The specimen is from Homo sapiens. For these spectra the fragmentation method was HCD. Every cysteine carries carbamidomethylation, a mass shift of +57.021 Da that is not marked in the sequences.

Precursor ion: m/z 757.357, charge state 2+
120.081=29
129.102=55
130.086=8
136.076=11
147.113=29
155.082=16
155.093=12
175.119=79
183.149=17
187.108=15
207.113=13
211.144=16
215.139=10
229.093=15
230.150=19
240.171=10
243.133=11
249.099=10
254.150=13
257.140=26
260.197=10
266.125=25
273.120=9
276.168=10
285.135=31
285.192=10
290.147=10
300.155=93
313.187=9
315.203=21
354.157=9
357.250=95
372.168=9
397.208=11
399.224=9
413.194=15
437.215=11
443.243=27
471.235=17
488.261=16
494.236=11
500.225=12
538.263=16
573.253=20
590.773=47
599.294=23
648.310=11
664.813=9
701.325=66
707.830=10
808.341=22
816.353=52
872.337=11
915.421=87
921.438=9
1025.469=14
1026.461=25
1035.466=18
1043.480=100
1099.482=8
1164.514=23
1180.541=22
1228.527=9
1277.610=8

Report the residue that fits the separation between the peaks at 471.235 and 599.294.
Gap: 128.059 | Match: glutamine (Q) | Residue mass: 128.059

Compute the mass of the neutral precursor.
1512.699 Da; that is (m/z − 1.00728) times 2.

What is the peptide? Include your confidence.
  VSFHQVDYTFDR [0.99]

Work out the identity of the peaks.
120.081	immonium F
136.076	immonium Y
175.119	y1
187.108	b2
257.140	FH-CO internal
266.125	HQ internal
273.120	y2-NH3
285.135	FH internal
290.147	y2
354.157	SFH-H2O internal
372.168	SFH internal
413.194	FHQ internal
437.215	y3
443.243	a4
471.235	b4
500.225	SFHQ internal
538.263	y4
590.773	y9++
599.294	b5
701.325	y5
707.830	y11++
816.353	y6
915.421	y7
1025.469	y8-H2O
1026.461	y8-NH3
1043.480	y8
1180.541	y9

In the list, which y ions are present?
y1, y2, y3, y4, y5, y6, y7, y8, y9 and y11.